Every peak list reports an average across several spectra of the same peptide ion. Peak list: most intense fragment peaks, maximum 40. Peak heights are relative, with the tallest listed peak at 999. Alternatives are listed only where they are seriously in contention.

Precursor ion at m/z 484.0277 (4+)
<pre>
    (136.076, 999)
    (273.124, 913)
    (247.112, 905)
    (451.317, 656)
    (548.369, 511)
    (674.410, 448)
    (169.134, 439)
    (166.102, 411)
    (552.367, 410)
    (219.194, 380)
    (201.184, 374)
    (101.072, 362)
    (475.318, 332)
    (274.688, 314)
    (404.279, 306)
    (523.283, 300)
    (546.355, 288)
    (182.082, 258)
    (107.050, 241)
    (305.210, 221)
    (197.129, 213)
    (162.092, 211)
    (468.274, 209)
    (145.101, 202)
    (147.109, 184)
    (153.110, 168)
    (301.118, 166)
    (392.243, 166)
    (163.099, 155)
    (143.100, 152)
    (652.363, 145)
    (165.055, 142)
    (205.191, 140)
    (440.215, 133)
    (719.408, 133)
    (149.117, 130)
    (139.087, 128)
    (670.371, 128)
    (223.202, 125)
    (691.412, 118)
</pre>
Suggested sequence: (+304.21)-YTTYIPVQDPK(+304.21) (prob. 90%)
Chemical formula: C76[13C]14H141N19[15N]2O25
Monoisotopic mass: 1932.0818 Da
Bonds covered: 4 of 10
Order not shown by the fragments: Y4-D9
Explained peaks: 101.07 = Imm-Q, 136.08 = Imm-Y, 274.69 = y2^2, 305.21 = cleaved tag, 440.22 = PVQD internal, 451.32 = y1, 468.27 = b1, 548.37 = y2, 652.36 = b3-H2O, 670.37 = b3

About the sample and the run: Derived from Escherichia coli. Fragmentation method: HCD.